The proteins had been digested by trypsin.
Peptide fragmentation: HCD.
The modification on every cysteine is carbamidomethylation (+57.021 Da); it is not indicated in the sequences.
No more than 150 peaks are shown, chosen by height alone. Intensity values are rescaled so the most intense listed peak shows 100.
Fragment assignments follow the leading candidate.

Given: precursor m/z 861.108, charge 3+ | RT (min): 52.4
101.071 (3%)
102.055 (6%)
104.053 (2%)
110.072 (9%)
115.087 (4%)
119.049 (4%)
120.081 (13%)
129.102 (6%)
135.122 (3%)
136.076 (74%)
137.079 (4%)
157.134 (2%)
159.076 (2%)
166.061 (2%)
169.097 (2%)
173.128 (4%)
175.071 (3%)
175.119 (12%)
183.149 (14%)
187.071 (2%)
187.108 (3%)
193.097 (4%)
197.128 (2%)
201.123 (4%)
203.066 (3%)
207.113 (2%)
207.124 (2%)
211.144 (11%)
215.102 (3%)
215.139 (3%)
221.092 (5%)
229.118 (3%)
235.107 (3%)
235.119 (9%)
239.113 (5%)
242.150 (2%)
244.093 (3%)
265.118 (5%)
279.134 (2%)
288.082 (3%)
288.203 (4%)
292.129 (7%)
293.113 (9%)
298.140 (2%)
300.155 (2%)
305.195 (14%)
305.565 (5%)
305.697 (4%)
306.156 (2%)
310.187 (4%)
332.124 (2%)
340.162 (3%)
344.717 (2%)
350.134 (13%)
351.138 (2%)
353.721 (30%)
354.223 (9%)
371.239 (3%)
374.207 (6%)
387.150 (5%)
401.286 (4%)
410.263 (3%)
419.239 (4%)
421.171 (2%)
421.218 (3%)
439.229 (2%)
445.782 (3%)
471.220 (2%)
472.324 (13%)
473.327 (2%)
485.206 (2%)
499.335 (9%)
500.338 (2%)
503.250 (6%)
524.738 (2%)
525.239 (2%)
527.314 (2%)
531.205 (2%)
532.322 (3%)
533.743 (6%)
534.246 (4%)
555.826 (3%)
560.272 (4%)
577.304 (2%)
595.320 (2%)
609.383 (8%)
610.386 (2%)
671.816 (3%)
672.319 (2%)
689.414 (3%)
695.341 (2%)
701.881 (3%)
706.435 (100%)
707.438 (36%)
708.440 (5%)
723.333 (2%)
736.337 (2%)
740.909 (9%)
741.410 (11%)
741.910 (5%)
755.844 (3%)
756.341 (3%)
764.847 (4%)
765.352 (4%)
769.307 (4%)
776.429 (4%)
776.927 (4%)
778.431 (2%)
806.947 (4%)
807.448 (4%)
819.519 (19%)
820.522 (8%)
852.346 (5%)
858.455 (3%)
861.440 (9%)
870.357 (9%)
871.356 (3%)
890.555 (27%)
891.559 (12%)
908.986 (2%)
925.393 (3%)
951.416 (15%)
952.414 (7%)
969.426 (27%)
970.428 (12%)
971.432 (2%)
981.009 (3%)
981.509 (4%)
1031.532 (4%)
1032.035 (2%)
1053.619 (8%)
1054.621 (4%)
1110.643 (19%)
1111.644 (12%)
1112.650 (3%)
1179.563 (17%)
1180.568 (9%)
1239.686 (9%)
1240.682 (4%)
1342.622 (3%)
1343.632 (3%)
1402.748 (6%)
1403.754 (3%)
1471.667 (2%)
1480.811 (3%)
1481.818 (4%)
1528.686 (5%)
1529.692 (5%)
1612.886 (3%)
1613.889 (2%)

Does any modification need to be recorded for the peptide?
No modifications to list.

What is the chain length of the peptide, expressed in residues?
A total of 24 residues.

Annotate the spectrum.
102.06  E immonium
110.07  H immonium
136.08  Y immonium
137.08  Y immonium iso1
159.08  int EG-CO
173.13  int VT-CO
175.07  a2+
175.12  y1+
183.15  int PI-CO
187.07  int EG
193.10  int GY-CO
197.13  int VP
201.12  int VT
203.07  b2+
207.11  int YA-CO
207.12  int PH-CO
211.14  int PI
221.09  int GY
235.11  int YA
235.12  int PH
239.11  int TH
265.12  int YE-CO
288.20  y2+
292.13  int GYA
293.11  int YE
305.20  y5++
305.70  y5++ iso1
306.16  int PHA
332.12  int YEG-H2O
340.16  int THT
350.13  int YEG
351.14  int YEG iso1
353.72  y6++
354.22  y6++ iso1
374.21  int PIY
401.29  y3+
410.26  y7++
419.24  int ALPH
421.17  int EGYA
439.23  int VTHT
445.78  y8++
472.32  y4+
473.33  y4+ iso1
503.25  int PIYE
524.74  b11-H2O++
525.24  b11-H2O++ iso1
527.31  y9++
531.21  b6+
532.32  int PHAIL
533.74  b11++
534.25  b11++ iso1
555.83  y10++
560.27  int PIYEG
609.38  y5+
610.39  y5+ iso1
671.82  b13++
672.32  b13++ iso1
689.41  y6-NH3+
701.88  y12++
706.44  y6+
707.44  y6+ iso1
708.44  y6+ iso2
723.33  int PIYEGY
736.34  b14++
755.84  b15-H2O++
756.34  b15-H2O++ iso1
764.85  b15++
765.35  b15++ iso1
769.31  b8+
806.95  y14++
807.45  y14++ iso1
819.52  y7+
820.52  y7+ iso1
852.35  b9-H2O+
870.36  b9+
871.36  b9+ iso1
890.56  y8+
891.56  y8+ iso1
951.42  b10-H2O+
952.41  b10-H2O+ iso1
969.43  b10+
970.43  b10+ iso1
971.43  b10+ iso2
1053.62  y9+
1054.62  y9+ iso1
1110.64  y10+
1111.64  y10+ iso1
1112.65  y10+ iso2
1179.56  b12+
1180.57  b12+ iso1
1239.69  y11+
1240.68  y11+ iso1
1342.62  b13+
1343.63  b13+ iso1
1402.75  y12+
1403.75  y12+ iso1
1471.67  b14+
1528.69  b15+
1529.69  b15+ iso1
1612.89  y14+
1613.89  y14+ iso1

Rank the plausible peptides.
1. DSGDGVTHTVPIYEGYALPHAILR [0.99]

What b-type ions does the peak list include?
b2, b6, b8, b9, b10, b11, b12, b13, b14 and b15.

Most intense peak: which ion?
m/z 706.435 represents y6+, namely the last 6 residues (PHAILR), charge 1+.

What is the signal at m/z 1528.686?
That's b15+ at m/z 1528.686, in other words the first 15 residues (DSGDGVTHTVPIYEG), charge 1+.